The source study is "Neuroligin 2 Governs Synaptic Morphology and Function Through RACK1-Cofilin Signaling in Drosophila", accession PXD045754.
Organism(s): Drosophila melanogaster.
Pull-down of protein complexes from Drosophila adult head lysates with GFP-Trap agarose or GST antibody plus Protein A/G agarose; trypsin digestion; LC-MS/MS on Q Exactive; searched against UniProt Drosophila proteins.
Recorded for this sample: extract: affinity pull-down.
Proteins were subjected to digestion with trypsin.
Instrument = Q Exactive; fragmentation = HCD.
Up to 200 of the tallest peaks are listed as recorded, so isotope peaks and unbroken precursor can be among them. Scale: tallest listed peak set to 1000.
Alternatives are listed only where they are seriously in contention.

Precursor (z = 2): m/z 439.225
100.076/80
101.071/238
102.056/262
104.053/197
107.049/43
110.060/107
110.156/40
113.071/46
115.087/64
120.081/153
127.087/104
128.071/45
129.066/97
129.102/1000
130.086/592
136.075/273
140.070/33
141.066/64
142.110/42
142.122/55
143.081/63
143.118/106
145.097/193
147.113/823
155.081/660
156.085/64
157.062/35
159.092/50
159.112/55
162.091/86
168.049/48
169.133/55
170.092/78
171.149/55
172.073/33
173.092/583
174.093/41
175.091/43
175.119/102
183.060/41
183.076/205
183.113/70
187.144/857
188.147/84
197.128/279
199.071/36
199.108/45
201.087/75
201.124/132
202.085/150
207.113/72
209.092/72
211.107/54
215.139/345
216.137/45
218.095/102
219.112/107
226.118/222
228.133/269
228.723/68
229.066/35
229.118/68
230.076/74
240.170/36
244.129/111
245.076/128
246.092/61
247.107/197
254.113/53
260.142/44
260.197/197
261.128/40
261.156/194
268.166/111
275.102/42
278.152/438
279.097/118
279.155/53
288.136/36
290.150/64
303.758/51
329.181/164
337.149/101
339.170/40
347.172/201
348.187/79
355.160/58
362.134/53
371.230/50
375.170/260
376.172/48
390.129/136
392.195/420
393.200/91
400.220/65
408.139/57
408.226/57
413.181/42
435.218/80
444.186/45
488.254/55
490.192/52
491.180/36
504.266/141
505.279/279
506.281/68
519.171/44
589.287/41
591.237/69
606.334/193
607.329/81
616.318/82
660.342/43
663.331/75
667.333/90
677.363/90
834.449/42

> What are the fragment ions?
147.113 y1+, 278.152 y2+, 392.195 y3+, 505.279 y4+, 677.363 y6+, 201.087 b2+, 129.102 y1-H2O+, 130.086 y1-NH3+, 260.142 y2-H2O+, 261.128 y2-NH3+, 375.170 y3-NH3+, 488.254 y4-NH3+, 660.342 y6-NH3+, 183.076 b2-H2O+, 254.113 b3-H2O+, 355.160 b4-H2O+, 102.056 a1+, 173.092 a2+, 244.129 a3+, 329.181 int. TLN, 400.220 int. ATLN, 104.053 immonium M, 279.155 y2+ isotope, 376.172 y3-NH3+ isotope, 393.200 y3+ isotope, 506.281 y4+ isotope

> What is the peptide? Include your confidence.
EAATLNMK
ID confidence: 99%